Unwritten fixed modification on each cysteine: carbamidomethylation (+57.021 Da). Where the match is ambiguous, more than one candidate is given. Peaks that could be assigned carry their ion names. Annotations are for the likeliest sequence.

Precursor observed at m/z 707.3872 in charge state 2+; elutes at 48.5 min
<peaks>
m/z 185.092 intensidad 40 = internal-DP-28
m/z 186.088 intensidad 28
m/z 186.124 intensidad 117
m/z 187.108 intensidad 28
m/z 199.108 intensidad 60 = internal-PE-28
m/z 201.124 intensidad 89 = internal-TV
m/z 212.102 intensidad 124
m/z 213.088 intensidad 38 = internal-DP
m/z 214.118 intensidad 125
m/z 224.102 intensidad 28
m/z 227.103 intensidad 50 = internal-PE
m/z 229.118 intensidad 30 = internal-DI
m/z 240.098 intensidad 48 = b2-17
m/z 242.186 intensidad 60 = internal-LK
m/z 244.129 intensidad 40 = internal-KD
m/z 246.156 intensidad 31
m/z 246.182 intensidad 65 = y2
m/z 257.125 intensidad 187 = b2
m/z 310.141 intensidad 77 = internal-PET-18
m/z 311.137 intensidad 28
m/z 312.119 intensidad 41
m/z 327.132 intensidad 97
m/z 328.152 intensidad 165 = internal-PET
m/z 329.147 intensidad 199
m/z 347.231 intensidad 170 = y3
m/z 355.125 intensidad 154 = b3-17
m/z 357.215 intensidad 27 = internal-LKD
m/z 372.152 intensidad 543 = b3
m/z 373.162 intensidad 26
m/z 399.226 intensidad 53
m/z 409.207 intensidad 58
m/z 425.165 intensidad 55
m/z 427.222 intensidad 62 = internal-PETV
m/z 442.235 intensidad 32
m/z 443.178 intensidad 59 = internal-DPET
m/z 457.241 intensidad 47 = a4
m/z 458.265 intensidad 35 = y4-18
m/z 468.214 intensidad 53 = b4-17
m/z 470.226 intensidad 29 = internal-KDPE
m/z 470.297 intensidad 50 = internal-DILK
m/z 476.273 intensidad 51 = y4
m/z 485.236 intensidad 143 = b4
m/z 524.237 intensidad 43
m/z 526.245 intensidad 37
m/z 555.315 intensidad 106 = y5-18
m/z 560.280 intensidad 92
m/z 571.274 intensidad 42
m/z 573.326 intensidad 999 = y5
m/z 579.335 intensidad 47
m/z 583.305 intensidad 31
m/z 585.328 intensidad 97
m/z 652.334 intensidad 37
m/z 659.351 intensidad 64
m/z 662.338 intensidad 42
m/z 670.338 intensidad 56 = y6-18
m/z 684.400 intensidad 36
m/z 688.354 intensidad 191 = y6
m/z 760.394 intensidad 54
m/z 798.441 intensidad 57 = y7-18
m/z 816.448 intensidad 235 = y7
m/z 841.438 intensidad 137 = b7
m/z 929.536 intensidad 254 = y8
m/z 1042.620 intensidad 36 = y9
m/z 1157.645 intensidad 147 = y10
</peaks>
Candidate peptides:
1) (carb)-NVDILKDPETVK	favoured, 75%
2) something unlisted	outside chance, 25%

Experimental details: The sample was prepared from Homo sapiens. Formaldehyde crosslinking, nuclei isolation, urea/SDS washes of chromatin, sonication to 200 bp, streptavidin agarose pull-down of biotinylated dCas9, trypsin digestion; label-free LC-MS/MS on a Q Exactive. Proteolytic enzyme: trypsin. Which instrument and fragmentation? Q Exactive and HCD.